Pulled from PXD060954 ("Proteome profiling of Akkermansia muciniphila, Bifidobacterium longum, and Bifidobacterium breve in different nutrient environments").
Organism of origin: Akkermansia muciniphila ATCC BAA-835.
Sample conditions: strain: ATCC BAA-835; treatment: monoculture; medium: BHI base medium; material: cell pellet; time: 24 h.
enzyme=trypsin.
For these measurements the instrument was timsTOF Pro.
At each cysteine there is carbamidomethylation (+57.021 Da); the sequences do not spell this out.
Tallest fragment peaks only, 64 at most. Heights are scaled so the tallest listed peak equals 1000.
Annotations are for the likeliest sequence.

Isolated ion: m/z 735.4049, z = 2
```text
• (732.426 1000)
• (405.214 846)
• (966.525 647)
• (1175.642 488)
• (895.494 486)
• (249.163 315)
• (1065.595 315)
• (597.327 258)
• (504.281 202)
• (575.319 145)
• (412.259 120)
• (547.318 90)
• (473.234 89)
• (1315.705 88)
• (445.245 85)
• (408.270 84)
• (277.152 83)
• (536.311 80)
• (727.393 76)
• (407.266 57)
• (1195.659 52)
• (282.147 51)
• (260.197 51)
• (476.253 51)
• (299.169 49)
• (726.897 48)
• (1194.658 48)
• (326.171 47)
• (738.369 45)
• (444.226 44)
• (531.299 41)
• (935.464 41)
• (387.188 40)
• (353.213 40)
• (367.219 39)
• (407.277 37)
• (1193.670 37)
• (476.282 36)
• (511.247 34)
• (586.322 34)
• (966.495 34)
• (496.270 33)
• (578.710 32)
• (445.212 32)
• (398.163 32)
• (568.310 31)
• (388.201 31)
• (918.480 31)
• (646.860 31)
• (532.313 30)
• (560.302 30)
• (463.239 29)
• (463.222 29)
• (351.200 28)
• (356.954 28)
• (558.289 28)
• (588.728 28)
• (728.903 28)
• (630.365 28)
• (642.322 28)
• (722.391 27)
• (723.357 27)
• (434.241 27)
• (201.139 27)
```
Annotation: 249.163 = a2, 260.197 = y2, 277.152 = b2, 299.169 = internal QVA, 326.171 = internal PVE, 405.214 = b3, 407.266 = y3, 504.281 = b4, 536.311 = y4, 558.289 = b5-NH3, 575.319 = b5, 586.322 = internal PVEFL, 597.327 = y10^2, 726.897 = parent-NH3^2, 727.393 = parent-NH3^2 M+1, 732.426 = y6, 738.369 = b6, 895.494 = y7, 966.525 = y8, 1065.595 = y9, 1175.642 = y10-H2O, 1193.670 = y10
Hits: {"YIQVAYPVEFLK": "99%"}
Theoretical neutral mass: 1468.7966 Da; Error: -0.9 ppm; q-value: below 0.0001; Protein's organism: Akkermansia muciniphila; Observed mass: 1468.795 Da; Order taken from the database: Y1-I2, P7-V8, L11-K12